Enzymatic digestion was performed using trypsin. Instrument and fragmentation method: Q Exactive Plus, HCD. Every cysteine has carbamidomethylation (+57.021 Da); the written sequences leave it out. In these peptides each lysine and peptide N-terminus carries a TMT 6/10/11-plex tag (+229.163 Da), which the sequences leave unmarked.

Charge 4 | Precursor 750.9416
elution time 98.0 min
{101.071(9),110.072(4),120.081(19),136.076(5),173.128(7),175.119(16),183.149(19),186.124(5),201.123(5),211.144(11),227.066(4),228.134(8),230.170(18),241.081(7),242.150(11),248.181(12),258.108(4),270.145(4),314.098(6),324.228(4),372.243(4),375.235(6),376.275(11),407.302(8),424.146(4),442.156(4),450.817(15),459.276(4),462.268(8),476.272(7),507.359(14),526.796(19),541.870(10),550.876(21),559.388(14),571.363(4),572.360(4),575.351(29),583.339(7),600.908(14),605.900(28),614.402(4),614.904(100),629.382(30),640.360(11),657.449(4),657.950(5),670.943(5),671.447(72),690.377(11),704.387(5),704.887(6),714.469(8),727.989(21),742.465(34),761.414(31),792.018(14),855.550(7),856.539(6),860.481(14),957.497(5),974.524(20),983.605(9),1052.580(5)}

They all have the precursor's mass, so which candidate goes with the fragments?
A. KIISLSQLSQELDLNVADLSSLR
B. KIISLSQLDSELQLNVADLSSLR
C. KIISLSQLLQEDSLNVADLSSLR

Best fit: C
In terms of matched b and y ions, the counts are 14 for A, 14 for B and 17 for C.

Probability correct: 0.90
Peaks accounted for:
b7++: 614.90
b8++: 671.45
y7: 761.41
y5: 575.35
b7-H2O++: 605.90
b9++: 727.99
b6++: 550.88
y9: 974.52
whole tag: 230.17
y1: 175.12
b4++: 450.82
b5++: 507.36
b10++: 792.02
y8: 860.48
y6: 690.38
int. QL: 242.15
b6-H2O++: 541.87
Imm-Q: 101.07
y4: 462.27
b3++: 407.30
int. LN: 228.13
int. IS-CO: 173.13
b11++: 856.54
y3: 375.24
int. IS: 201.12
y9-NH3: 957.50
int. QE: 258.11